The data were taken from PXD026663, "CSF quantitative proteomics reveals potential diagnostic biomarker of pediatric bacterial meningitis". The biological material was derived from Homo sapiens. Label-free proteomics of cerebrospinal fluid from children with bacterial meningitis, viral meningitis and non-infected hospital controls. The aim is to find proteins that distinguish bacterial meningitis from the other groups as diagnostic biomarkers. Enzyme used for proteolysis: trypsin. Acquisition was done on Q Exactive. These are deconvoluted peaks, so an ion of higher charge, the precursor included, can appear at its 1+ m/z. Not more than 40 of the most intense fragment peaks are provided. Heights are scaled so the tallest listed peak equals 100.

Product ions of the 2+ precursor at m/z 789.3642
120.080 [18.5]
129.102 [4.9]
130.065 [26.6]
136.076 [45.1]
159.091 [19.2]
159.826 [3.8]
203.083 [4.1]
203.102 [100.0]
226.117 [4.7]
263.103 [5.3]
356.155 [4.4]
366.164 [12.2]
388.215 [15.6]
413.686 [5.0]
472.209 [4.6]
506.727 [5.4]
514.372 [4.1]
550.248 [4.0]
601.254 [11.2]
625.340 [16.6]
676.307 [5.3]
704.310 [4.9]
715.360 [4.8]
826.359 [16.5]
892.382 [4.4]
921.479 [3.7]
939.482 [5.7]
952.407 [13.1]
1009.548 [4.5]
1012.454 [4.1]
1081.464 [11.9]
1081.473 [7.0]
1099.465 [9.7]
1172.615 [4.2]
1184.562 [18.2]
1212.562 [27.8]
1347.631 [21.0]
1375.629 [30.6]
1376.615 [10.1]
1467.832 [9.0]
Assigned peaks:
| m/z | ion |
|---|---|
| 136.076 | immonium Y |
| 159.091 | immonium W |
| 203.102 | y2 |
| 226.117 | internal PQ |
| 366.164 | y3 |
| 413.686 | b7++ |
| 472.209 | b4 |
| 506.727 | b8++ |
| 550.248 | b9++ |
| 601.254 | b5 |
| 826.359 | b7 |
| 1012.454 | b8 |
| 1081.473 | b9-H2O |
| 1099.465 | b9 |
| 1184.562 | a10 |
| 1212.562 | b10 |
| 1347.631 | a11 |
| 1375.629 | b11 |
Sequence: ERADEPQWSLYPS, 99%
Modifications: none
Formula: C70H100N18O24
Theoretical neutral mass: 1576.7158 Da
Precursor error: -1.2 ppm
Explained intensity: 65%
Bond coverage: 7 of 12
Protein: Secretogranin-1 (CHGB, P05060)
Specificity: one end was not made by the enzyme
Residues the ladder does not order: E1-D4, P6-Q7, P12-S13